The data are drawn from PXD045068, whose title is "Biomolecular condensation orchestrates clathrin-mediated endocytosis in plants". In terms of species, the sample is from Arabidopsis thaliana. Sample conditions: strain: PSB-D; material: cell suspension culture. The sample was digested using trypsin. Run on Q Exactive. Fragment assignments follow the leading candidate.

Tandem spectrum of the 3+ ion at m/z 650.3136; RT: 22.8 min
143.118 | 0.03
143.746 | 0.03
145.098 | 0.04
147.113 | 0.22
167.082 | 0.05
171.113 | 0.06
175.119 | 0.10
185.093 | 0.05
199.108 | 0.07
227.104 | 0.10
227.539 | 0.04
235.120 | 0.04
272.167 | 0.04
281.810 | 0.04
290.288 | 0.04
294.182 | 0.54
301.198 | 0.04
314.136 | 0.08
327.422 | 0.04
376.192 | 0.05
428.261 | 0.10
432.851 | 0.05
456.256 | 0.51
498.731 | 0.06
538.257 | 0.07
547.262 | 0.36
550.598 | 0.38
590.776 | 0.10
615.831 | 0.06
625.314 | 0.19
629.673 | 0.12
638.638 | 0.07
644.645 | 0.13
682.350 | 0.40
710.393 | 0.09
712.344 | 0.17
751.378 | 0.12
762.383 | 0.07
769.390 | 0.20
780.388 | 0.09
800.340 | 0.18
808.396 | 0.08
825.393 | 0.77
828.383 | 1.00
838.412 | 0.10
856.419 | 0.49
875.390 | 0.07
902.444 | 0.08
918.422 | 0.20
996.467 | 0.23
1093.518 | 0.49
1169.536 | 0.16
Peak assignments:
- 147.113: y1
- 294.182: y2
- 780.388: y6
- 996.467: y8
- 498.731: y8 2+
- 1093.518: y9
- 547.262: y9 2+
- 590.776: y10 2+
- 456.256: b4
- 682.350: b6
- 769.390: b7
- 856.419: b8
- 1169.536: b11
- 828.383: b15 2+
- 762.383: y6-H2O
- 538.257: y9-H2O 2+
- 751.378: b7-H2O
- 376.192: b7-H2O 2+
- 838.412: b8-H2O
- 428.261: a4
- 644.645: p-NH3 3+
- 143.118: int LG-CO
- 167.082: int SP-H2O
- 171.113: int LG
- 185.093: int SP
- 199.108: int EP-CO
- 227.104: int EP
- 314.136: int PES
Best match: RLGEPESSPSEKENDFK (confidence 99%)
Mods: none | Molecular formula: C82H129N23O32 | Calculated monoisotopic mass: 1947.9174 Da | Mass error: +0.8 ppm | Share of listed intensity explained: 67%